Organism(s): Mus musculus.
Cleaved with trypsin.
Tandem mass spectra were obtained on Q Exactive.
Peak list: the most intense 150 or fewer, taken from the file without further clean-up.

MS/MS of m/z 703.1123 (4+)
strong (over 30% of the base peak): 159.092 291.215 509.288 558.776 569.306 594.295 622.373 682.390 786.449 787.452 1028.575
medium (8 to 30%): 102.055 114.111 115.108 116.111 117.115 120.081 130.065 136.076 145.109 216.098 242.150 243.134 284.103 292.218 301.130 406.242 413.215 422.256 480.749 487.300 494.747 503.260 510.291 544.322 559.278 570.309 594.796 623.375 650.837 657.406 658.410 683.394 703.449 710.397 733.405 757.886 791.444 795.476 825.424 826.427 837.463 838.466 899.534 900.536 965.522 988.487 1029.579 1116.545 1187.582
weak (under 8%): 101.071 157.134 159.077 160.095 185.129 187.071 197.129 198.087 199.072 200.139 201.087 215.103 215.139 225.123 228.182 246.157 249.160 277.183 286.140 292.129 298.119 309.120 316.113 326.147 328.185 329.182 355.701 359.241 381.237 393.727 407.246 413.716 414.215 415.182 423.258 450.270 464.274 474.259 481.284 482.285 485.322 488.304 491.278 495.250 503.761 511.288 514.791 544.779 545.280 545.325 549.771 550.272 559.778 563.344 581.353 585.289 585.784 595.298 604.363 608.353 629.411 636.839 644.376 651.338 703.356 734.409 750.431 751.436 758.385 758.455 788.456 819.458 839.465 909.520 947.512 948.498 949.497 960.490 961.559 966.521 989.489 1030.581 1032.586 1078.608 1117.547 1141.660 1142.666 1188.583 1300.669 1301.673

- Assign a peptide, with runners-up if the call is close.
  [iTRAQ4plex]-VHTVEDYQAIVDAEWNILYDK[iTRAQ4plex]
Assignment confidence: 99%

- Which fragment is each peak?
  291.22 is y1, 406.24 is y2, 569.31 is y3, 682.39 is y4, 795.48 is y5, 909.52 is y6, 381.24 is b2, 482.29 is b3, 581.35 is b4, 710.40 is b5, 355.70 is b5^2, 825.42 is b6, 413.22 is b6^2, 988.49 is b7, 494.75 is b7^2, 1116.55 is b8, 558.78 is b8^2, 1187.58 is b9, 594.30 is b9^2, 1300.67 is b10, 650.84 is b10^2, 757.89 is b12^2, 464.27 is b3-H2O, 563.34 is b4-H2O, 549.77 is b8-H2O^2, 585.29 is b9-H2O^2, 585.78 is b9-NH3^2, 960.49 is a7, 157.13 is AI-CO internal, 159.08 is DA-CO internal, 185.13 is AI internal, 187.07 is DA internal, 201.09 is AE internal, 215.10 is VD internal, 286.14 is VDA internal, 292.13 is YQ internal, 301.13 is WN internal, 316.11 is DAE internal, 328.19 is IVD internal, 414.22 is WNI internal, 415.18 is VDAE internal, 101.07 is immonium Q, 102.06 is immonium E, 136.08 is immonium Y, 159.09 is immonium W, 145.11 is intact tag, 114.11 is reporter ion, 115.11 is reporter ion, 116.11 is reporter ion, 117.12 is reporter ion, 160.10 is immonium W 13C, 292.22 is y1 13C, 407.25 is y2 13C, 413.72 is b6^2 13C, 495.25 is b7^2 13C, 550.27 is b8-H2O^2 13C, 559.28 is b8^2 13C, 559.78 is b8^2 13C2, 570.31 is y3 13C, 594.80 is b9^2 13C, 595.30 is b9^2 13C2, 651.34 is b10^2 13C, 683.39 is y4 13C, 758.39 is b12^2 13C, 826.43 is b6 13C, 989.49 is b7 13C, 1117.55 is b8 13C, 1188.58 is b9 13C, 1301.67 is b10 13C